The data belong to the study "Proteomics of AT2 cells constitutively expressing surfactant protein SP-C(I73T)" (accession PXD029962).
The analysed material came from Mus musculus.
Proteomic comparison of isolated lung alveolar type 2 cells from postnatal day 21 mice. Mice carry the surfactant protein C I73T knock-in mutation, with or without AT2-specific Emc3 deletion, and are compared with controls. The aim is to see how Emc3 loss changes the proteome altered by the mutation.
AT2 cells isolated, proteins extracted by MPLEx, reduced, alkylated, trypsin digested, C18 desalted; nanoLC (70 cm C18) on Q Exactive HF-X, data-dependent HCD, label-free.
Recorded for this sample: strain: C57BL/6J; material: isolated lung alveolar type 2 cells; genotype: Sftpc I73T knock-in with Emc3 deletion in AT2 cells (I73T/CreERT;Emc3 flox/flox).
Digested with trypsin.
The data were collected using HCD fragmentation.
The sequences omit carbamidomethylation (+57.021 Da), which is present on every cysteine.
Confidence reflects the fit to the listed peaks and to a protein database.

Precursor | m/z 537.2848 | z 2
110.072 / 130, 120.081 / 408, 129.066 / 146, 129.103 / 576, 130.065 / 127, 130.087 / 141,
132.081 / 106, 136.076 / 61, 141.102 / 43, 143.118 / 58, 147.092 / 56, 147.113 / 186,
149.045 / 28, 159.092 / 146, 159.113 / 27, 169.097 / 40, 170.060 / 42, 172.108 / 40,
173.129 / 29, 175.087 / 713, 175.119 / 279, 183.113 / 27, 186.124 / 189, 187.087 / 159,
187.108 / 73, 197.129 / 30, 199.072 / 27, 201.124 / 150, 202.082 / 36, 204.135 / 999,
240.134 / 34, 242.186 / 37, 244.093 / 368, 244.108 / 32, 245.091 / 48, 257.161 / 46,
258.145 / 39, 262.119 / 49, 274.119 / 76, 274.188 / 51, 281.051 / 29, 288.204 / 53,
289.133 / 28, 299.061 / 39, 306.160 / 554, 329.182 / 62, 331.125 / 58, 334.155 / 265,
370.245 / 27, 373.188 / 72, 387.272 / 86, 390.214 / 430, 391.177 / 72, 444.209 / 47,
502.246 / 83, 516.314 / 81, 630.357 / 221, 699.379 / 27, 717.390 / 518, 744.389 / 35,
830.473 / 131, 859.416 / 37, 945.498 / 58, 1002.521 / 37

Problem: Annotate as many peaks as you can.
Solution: y(1) 175.12, y(2) 274.19, y(3) 387.27, y(4) 516.31, y(5) 630.36, y(6) 717.39, y(7) 830.47, y(8) 945.50, y(9) 1002.52, b(2) 129.07, b(3) 244.09, b(5) 444.21, y(2)-NH3 257.16, y(3)-NH3 370.25, y(6)-H2O 699.38, internal-SNE 331.13

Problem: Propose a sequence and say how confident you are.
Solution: AGDLSNELVR, confident

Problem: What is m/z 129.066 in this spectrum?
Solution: m/z 129.066 represents b(2), namely the first 2 residues (AG), charge 1+.

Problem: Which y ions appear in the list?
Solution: y1, y2, y3, y4, y5, y6, y7, y8 and y9.

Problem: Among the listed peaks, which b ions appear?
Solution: b2, b3 and b5.

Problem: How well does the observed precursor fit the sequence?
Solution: The calculated m/z is 537.2829, so the error is +3.5 ppm.